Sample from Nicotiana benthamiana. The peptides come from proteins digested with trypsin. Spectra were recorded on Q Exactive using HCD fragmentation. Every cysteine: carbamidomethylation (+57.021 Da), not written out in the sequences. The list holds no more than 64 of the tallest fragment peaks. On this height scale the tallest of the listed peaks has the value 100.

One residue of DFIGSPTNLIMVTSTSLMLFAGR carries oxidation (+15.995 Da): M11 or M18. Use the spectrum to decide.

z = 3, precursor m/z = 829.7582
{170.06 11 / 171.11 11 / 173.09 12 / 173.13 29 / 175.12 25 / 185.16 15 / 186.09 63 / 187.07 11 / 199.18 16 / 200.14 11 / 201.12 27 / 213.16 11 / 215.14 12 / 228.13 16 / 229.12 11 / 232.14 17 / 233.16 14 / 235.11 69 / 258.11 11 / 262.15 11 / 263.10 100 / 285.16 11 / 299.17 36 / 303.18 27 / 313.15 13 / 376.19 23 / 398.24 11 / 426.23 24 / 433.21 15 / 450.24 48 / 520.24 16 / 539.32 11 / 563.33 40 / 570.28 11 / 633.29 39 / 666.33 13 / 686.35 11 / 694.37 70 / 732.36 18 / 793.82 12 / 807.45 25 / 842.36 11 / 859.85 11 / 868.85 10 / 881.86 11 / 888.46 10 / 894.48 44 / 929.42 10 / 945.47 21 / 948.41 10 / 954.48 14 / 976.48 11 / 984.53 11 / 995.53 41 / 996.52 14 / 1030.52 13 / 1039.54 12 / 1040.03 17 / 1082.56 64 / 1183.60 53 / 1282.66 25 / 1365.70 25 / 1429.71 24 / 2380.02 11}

Localization to M11 is in line with y6 at 694.37, y10 at 1082.56 and y11 at 1183.60; localization to M18 is not. The site turns out to be M11: DFIGSPTNLIM(ox)VTSTSLMLFAGR.

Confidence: 0.99
What each peak is:
ion	m/z
y1	175.12
y2	232.14
y3	303.18
y4	450.24
y5	563.33
y6	694.37
y7	807.45
y8	894.48
y9	995.53
y10	1082.56
y11	1183.60
y12	1282.66
y13	1429.71
y18²⁺	984.53
b2	263.10
b3	376.19
b4	433.21
b5	520.24
b9	945.47
y13-CH4SO	1365.70
a2	235.11
int(IG)	171.11
int(VT-CO)	173.13
int(NL-CO)	200.14
int(VT)	201.12
int(NL)	228.13
int(PTN)	313.15
int(PTNL)	426.23
int(PTNLI)	539.32
int(PTNLIM(ox))	686.35